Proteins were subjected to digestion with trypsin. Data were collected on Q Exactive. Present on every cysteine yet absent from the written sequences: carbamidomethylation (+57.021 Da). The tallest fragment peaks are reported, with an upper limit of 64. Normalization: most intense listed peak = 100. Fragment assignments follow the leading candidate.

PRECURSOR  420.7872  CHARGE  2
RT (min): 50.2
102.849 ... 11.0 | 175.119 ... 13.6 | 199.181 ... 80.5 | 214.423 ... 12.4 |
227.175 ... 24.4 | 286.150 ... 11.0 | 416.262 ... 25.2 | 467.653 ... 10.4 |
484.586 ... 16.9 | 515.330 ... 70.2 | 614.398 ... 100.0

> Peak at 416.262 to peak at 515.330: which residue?
The spacing comes out at 99.068. That corresponds to valine (V), residue mass 99.068.

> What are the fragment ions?
175.119 (y1); 199.181 (a2); 227.175 (b2); 286.150 (y2-NH3); 416.262 (y3); 515.330 (y4); 614.398 (y5)

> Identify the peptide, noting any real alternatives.
LLVVLQR, probability 0.99

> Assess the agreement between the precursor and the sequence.
+0.7 ppm, based on a calculated m/z of 420.7869.

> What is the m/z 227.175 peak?
m/z 227.175 corresponds to b2, i.e. the first 2 residues (LL), charge 1+.

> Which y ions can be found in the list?
y1, y3, y4 and y5.